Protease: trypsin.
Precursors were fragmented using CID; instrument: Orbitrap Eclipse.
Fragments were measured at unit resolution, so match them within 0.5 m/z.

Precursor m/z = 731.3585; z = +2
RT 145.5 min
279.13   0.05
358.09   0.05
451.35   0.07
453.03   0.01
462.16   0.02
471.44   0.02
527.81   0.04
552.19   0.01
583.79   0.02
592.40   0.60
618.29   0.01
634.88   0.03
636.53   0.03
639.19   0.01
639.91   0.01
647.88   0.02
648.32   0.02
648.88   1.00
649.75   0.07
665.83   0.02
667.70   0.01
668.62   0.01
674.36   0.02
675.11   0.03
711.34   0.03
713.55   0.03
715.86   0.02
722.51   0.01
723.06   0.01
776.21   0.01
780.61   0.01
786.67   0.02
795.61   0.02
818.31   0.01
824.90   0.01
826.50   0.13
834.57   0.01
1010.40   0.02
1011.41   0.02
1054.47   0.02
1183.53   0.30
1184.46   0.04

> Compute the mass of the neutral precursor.
The calculation (m/z − 1.00728) × 2 returns 1460.702 Da.

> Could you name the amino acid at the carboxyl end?
Phenylalanine, i.e. F.

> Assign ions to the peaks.
279.13 = y2 +IF, 711.34 = b3 +[+304.2071]-FMQ, 826.50 = b4 +D, 1054.47 = b6 +PM, 1183.53 = b7 +E, 1184.46 = b7 isotope

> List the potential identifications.
[+304.2071]-FMQDPMEIF - 0.99